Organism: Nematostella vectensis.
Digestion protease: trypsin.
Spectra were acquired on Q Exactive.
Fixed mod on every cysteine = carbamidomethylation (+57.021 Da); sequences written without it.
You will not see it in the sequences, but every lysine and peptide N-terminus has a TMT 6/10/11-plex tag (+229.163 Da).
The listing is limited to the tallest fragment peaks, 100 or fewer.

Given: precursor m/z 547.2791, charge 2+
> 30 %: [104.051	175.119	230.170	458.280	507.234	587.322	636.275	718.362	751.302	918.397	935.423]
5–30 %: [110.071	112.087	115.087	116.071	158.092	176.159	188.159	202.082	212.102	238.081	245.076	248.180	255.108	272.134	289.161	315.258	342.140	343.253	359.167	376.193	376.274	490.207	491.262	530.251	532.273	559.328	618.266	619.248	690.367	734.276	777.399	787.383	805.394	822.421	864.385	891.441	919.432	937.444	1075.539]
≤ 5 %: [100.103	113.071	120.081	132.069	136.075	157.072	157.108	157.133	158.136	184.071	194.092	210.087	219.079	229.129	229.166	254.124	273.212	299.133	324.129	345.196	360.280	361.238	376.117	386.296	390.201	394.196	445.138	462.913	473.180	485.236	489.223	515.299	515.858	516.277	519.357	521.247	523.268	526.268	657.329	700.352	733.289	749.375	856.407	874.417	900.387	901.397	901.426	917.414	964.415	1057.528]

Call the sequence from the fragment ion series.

The precursor ion at m/z 547.2791 carries charge 2+, so its neutral mass is 1092.544 Da.

For the y series, read from the C-terminus and start from water plus a proton (19.018):
y1 175.119: +156.101 = R
y2 289.161: +114.042 = N
y3 376.193: +87.032 = S
y4 507.234: +131.041 = M
y5 636.275: +129.041 = E
y6 751.302: +115.027 = D
Taking the last y ion from MH+ leaves 342.25 = L/I with the terminal +229.16

b ladder as read from the N-terminus, with a proton (1.007) as the base:
b1 343.253: +342.246 = L/I with the terminal +229.16
b2 458.280: +115.027 = D
b3 587.322: +129.042 = E
b4 718.362: +131.040 = M
b5 805.394: +87.032 = S
b6 919.432: +114.038 = N
Mass difference, last b ion to MH+ minus H2O: 156.11 = R

With a calculated mass of 1092.544 Da, IDEMSNR is the matched peptide. The ladders do not distinguish L from I.

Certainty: firm
What each peak is:
230.170: whole tag
175.119: y1
587.322: b3
636.275: y5
458.280: b2
718.362: b4
507.234: y4
751.302: y6
104.051: imm(M)
158.092: y1-NH3
315.258: a1
805.394: b5
112.087: imm(R-NH3)
343.253: b1
272.134: y2-NH3
559.328: a3
787.383: b5-H2O
919.432: b6
690.367: a4
359.167: y3-NH3
777.399: a5
734.276: y6-NH3
618.266: y5-H2O
202.082: SN internal
891.441: a6
245.076: DE internal
289.161: y2
376.193: y3
619.248: y5-NH3
490.207: y4-NH3
901.426: b6-H2O
376.117: DEM internal
157.108: y1-H2O
700.352: b4-H2O
184.071: SN-H2O internal
219.079: MS internal
489.223: y4-H2O
733.289: y6-H2O